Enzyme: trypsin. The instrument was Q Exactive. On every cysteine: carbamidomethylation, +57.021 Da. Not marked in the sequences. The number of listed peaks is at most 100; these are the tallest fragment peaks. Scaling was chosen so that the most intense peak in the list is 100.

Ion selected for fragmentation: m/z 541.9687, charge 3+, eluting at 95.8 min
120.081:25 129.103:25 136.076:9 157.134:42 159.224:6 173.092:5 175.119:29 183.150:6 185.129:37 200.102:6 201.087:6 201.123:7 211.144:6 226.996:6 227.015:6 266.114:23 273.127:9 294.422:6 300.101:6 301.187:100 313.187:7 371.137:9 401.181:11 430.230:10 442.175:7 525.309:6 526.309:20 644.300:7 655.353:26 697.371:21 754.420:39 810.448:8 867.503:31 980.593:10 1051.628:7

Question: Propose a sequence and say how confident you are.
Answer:
1. LAEMGAALIVETLHR (firm)

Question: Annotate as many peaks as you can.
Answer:
a2+: 157.134
y6+: 754.420
b2+: 185.129
y7+: 867.503
y1+: 175.119
y5+: 655.353
y4+: 526.309
y8+: 980.593
int. GAAL: 313.187
b7+: 644.300
y9+: 1051.628
int. AE: 201.087
int. GAA: 200.102
int. AE-CO: 173.092

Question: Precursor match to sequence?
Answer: The calculated m/z equals 541.9677; accordingly, the error equals +1.8 ppm.

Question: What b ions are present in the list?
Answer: b2 and b7.

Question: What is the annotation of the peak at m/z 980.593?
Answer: You are looking at y8+ at m/z 980.593, which corresponds to the last 8 residues (LIVETLHR), charge 1+.

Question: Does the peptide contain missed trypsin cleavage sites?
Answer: No.